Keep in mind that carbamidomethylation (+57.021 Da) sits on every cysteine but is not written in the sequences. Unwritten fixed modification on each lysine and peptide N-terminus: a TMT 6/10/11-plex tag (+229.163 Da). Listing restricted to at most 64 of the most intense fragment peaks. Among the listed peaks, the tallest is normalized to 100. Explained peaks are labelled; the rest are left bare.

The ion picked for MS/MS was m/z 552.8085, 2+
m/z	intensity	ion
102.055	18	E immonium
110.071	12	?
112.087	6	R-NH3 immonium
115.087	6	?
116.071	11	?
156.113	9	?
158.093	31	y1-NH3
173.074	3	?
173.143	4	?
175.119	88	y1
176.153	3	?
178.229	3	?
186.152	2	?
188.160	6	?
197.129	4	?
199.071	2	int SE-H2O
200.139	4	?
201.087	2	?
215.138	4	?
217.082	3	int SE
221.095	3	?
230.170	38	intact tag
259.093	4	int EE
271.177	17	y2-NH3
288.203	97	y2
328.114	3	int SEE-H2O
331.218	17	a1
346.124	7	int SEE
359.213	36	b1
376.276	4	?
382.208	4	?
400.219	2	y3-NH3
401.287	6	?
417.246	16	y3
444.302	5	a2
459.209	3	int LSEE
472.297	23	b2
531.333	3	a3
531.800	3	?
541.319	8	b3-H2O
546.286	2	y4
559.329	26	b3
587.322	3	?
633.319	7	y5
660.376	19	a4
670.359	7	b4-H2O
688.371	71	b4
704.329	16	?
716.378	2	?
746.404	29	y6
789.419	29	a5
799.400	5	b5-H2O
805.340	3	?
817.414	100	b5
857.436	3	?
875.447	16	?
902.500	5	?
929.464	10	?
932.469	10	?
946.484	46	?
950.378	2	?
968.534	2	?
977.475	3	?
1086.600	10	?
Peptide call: ELSEELR
Confidence in the match: high
PTMs: only the fixed ones
Formula: C44[13C]4H82N11[15N]O17
Monoisotopic mass: 1103.6025 Da
Precursor error: -0.1 ppm
Matched intensity: 76%
Cleavages seen: 6 of 6
Source protein: EPM2A-interacting protein 1 (EPM2AIP1, Q7L775)
Measured neutral mass: 1103.602 Da

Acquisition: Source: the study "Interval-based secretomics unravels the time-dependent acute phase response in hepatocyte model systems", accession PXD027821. The sample was prepared from Homo sapiens. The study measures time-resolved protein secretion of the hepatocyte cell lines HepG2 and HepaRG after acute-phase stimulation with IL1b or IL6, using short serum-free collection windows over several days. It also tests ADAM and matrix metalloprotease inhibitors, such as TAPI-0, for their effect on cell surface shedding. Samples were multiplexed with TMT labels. Secretomes dried, processed by SP3, digested with trypsin/LysC, TMT-labelled, pooled, high-pH reversed-phase fractionated into 8 fractions; nanoLC C18 50 cm, DDA on Q Exactive Plus or Orbitrap Fusion Lumos. The enzyme used for digestion was trypsin.